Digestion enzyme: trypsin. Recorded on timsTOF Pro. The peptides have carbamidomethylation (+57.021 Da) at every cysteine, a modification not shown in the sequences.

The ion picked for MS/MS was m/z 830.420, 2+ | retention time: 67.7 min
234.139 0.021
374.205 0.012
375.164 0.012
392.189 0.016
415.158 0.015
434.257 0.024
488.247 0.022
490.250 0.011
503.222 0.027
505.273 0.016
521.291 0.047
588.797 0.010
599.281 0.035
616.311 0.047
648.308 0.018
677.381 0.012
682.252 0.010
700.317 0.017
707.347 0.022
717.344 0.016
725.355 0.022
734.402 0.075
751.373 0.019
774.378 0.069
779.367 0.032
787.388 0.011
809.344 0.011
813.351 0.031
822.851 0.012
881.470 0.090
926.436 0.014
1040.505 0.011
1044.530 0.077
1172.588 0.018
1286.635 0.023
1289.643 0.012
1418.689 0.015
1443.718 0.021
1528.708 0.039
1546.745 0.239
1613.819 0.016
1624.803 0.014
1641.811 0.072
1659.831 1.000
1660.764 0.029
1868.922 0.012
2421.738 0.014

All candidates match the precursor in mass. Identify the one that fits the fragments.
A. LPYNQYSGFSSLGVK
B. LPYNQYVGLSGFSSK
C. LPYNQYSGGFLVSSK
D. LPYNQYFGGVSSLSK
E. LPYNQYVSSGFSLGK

D = LPYNQYFGGVSSLSK. b and y ions that find a matching peak: 10 for A, 10 for B, 10 for C, 15 for D and 10 for E.

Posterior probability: 99%
Marked peaks:
- y4, 434.257
- y5, 521.291
- y7, 677.381
- y8, 734.402
- y9, 881.470
- y10, 1044.530
- y11, 1172.588
- y12, 1286.635
- y13++, 725.355
- y14, 1546.745
- b3, 374.205
- b4, 488.247
- b5, 616.311
- b6, 779.367
- b7, 926.436
- b5-NH3, 599.281
- a6, 751.373
- prec, 1659.831
- int PYN, 375.164
- int PYNQ, 503.222
- int PYNQYF, 813.351